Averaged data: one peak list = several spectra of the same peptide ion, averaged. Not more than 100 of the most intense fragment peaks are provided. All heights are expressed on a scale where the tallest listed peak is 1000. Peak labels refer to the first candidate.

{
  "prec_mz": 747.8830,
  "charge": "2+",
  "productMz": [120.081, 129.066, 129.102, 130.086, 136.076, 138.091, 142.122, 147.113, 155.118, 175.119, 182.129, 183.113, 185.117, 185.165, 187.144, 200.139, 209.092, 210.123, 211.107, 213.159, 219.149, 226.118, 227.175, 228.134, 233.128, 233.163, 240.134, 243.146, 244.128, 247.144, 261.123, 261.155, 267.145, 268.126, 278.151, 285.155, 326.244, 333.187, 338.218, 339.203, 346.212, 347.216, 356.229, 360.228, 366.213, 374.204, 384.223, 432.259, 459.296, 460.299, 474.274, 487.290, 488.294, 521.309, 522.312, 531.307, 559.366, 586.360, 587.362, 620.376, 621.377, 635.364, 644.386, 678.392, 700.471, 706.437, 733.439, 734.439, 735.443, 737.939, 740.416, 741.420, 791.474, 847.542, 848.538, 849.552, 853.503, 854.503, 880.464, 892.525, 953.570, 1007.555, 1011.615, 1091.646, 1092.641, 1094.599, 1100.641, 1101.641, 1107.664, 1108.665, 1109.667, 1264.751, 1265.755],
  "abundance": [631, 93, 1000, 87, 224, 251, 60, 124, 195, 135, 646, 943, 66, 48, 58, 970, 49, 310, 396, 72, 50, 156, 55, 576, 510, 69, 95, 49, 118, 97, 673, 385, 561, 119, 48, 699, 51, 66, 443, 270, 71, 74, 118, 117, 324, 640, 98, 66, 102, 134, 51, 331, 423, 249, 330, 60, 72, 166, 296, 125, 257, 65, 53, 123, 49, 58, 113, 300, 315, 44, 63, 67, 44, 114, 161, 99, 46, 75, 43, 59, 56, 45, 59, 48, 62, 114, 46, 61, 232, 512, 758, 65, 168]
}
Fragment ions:
ion	m/z
imm F	120.081
y1	175.119
a3	226.118
y3	333.187
y4	432.259
y6	678.392
y7	791.474
y8	892.525
y9	1007.555
y10	1094.599
Putative peptide: Q[-17.0265]AAFSN[+0.9840]TIFVVGTR
Match probability: 0.90
Formula: C68H103N17O21; Explained intensity: 7%; Residues whose order the peaks leave open: Q1-F4, F9-V10, G12-T13

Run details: Species: Escherichia coli. Fragmentation: HCD.